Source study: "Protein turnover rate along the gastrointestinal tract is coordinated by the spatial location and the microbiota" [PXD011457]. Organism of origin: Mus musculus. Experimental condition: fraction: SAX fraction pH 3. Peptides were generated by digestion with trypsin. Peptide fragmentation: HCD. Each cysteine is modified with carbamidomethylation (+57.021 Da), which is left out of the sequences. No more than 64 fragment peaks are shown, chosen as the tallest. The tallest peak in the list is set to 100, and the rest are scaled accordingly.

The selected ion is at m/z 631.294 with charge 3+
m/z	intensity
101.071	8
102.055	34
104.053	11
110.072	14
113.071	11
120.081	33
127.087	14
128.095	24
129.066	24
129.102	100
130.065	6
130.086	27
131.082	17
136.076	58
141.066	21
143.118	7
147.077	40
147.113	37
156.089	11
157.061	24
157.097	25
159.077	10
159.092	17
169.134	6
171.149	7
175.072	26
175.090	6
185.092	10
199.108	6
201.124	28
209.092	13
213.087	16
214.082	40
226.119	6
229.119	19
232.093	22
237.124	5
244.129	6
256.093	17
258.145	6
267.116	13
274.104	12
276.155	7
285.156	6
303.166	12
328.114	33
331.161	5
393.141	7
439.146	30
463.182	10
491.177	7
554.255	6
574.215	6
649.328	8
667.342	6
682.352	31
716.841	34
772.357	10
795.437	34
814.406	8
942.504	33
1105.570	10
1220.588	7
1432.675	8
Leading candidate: SSGVEPDDYFLSRYEK (firm, 99%)
Elemental formula: C84H122N20O30 | Bond coverage: 11 of 15 | Organism: Mus musculus | Residues whose order the peaks leave open: P6-D7, S12-Y14
Marked peaks:
102.055	immonium E
120.081	immonium F
129.102	y1-H2O
130.086	y1-NH3
136.076	immonium Y
147.077	a2
147.113	y1
157.061	b2-H2O
157.097	int(GV)
175.072	b2
185.092	int(PD-CO)
201.124	int(LS)
213.087	int(PD)
214.082	b3-H2O
226.119	int(SGV-H2O)
229.119	int(VE)
232.093	b3
244.129	int(SGV)
258.145	y2-H2O
276.155	y2
303.166	a4
328.114	int(PDD)
331.161	b4
491.177	int(PDDY)
682.352	y5
716.841	y11(2+)
772.357	y12-H2O(2+)
795.437	y6
942.504	y7
1105.570	y8
1220.588	y9
1432.675	y11